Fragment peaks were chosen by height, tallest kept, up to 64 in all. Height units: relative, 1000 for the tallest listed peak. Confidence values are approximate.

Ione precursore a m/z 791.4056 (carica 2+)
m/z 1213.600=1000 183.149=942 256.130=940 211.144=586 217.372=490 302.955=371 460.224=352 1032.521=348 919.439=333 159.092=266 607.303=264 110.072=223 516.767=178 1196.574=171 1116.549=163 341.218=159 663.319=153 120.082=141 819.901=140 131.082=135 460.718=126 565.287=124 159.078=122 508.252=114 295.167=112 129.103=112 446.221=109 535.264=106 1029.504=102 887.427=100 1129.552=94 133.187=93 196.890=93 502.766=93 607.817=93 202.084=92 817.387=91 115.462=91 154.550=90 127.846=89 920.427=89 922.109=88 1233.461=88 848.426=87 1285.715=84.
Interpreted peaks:
* 110.072 = H immonium
* 131.082 = a(2)
* 159.078 = b(2)
* 256.130 = b(3)
* 295.167 = y(2)
* 535.264 = PSAAAH internal
* 607.303 = y(11)++
* 887.427 = y(7)
* 1029.504 = y(9)
* 1116.549 = y(10)
* 1196.574 = y(11)-NH3
* 1213.600 = y(11)
Candidate: SAPLPSAAAHQQQLY (confident)
Modified residues: none
Elemental formula: C70H108N20O22
Bond coverage: 7 of 14
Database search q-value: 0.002
Measured neutral mass: 1580.797 Da
Specificity: one end was not made by the enzyme
Order taken from the database: S1-A2, A9-Q13, L14-Y15

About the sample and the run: Biological source: Homo sapiens. Sample conditions: strain: HEK293; material: cells; extract: FLAG immunoprecipitation. The sample was digested using trypsin. Fragmentation was carried out by HCD, with Q Exactive HF as the instrument.